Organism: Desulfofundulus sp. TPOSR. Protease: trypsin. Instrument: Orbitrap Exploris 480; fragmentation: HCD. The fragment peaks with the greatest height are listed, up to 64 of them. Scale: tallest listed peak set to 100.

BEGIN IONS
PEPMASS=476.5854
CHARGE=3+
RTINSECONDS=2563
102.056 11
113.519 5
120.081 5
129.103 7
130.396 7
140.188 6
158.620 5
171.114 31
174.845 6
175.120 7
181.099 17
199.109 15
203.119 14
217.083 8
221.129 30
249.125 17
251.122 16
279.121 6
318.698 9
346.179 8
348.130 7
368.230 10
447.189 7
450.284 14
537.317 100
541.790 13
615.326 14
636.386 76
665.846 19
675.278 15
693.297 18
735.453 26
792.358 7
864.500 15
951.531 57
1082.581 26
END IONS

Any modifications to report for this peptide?
No modifications to list.

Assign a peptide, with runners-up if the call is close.
PTFMSEVVSKFR
Chance of being right: 0.99
Competing matches: none in contention

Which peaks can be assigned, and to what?
537.317 is y4; 636.386 is y5; 951.531 is y8; 171.114 is a2; 221.129 is TF-CO internal; 1082.581 is y9; 735.453 is y6; 665.846 is y11(2+); 693.297 is b6; 249.125 is TF internal; 181.099 is b2-H2O; 199.109 is b2; 675.278 is b6-H2O; 864.500 is y7; 450.284 is y3; 615.326 is y10(2+); 541.790 is y9(2+); 102.056 is immonium E; 368.230 is y6(2+); 318.698 is y5(2+); 217.083 is SE internal; 346.179 is b3; 792.358 is b7; 175.120 is y1; 120.081 is immonium F